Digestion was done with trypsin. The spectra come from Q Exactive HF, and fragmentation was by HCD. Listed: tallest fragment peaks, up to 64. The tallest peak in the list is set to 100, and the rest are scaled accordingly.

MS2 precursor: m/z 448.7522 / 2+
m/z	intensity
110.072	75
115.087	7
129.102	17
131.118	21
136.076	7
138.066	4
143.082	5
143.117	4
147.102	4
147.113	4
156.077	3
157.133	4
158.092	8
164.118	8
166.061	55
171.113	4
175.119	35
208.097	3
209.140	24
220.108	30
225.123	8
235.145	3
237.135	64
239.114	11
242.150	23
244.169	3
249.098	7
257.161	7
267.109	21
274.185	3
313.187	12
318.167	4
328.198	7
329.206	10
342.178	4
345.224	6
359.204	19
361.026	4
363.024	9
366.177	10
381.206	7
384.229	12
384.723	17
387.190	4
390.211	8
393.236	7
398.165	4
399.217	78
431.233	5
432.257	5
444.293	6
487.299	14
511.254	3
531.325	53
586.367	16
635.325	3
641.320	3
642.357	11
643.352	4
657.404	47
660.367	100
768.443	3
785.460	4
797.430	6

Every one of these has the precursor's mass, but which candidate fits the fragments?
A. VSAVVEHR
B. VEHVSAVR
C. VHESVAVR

Candidate C. How many b and y ions does each candidate match? 3 for A, 8 for B and 10 for C.

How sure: almost certain
Peaks accounted for:
immonium H	110.072
internal-VA-CO	143.117
y(1)-NH3+	158.092
internal-VA	171.113
y(1)+	175.119
a(2)+	209.140
b(2)+	237.135
internal-HE-CO	239.114
internal-HE-H2O	249.098
y(2)-NH3+	257.161
internal-HE	267.109
y(2)+	274.185
y(3)-NH3+	328.198
y(3)+	345.224
b(3)+	366.177
internal-ESVA	387.190
y(7)-H2O++	390.211
y(7)++	399.217
y(4)+	444.293
y(5)+	531.325
y(6)-H2O+	642.357
y(6)+	660.367
y(7)+	797.430